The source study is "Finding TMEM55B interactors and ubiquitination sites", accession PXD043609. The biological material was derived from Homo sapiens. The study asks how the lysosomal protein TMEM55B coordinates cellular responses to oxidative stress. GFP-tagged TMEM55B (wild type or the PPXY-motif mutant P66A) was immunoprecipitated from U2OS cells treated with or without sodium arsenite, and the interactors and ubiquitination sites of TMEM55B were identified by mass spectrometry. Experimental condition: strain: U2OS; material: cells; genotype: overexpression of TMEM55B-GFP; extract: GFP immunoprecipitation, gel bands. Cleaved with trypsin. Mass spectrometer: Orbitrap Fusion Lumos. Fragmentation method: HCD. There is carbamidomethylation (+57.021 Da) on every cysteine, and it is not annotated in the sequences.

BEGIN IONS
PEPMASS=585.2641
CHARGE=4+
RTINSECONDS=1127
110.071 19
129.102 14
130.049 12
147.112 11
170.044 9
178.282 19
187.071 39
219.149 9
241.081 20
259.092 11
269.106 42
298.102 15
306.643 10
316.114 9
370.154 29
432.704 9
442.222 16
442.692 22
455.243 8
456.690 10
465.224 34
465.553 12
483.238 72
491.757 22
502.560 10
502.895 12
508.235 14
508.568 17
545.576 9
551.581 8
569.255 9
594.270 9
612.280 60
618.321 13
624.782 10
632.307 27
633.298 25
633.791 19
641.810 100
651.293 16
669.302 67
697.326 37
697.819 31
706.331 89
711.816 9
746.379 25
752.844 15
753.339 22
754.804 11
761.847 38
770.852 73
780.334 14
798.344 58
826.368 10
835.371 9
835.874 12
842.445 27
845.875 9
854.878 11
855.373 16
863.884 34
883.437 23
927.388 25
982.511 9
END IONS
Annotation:
- H immonium, 110.071
- y(1)-H2O, 129.102
- y(1), 147.112
- int(EG), 187.071
- int(EE-H2O), 241.081
- int(EE), 259.092
- b(2), 269.106
- int(EGE-H2O), 298.102
- b(5)²⁺, 306.643
- int(EGE), 316.114
- b(3), 370.154
- y(7)²⁺, 442.222
- a(4), 455.243
- b(4)-H2O, 465.224
- b(4), 483.238
- y(8)²⁺, 491.757
- b(5)-H2O, 594.270
- b(5), 612.280
- y(5), 618.321
- y(11)-NH3²⁺, 633.298
- y(11)²⁺, 641.810
- b(6)-H2O, 651.293
- b(6), 669.302
- y(12)-H2O²⁺, 697.326
- y(12)-NH3²⁺, 697.819
- y(12)²⁺, 706.331
- y(6), 746.379
- y(13)-H2O²⁺, 761.847
- y(13)²⁺, 770.852
- b(7)-H2O, 780.334
- b(7), 798.344
- y(14)-H2O²⁺, 826.368
- y(14)²⁺, 835.371
- y(14)²⁺ M+1, 835.874
- y(15)-H2O²⁺, 854.878
- y(15)-NH3²⁺, 855.373
- y(15)²⁺, 863.884
- y(7), 883.437
- b(8), 927.388
- y(8), 982.511
Match: HMTLEGEEENGEVHQAREDK
Match confidence: confident
Chemical formula: C94H148N30O38S | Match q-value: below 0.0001 | Organism: Homo sapiens | Order not shown by the fragments: H1-M2, N10-E12, A16-D19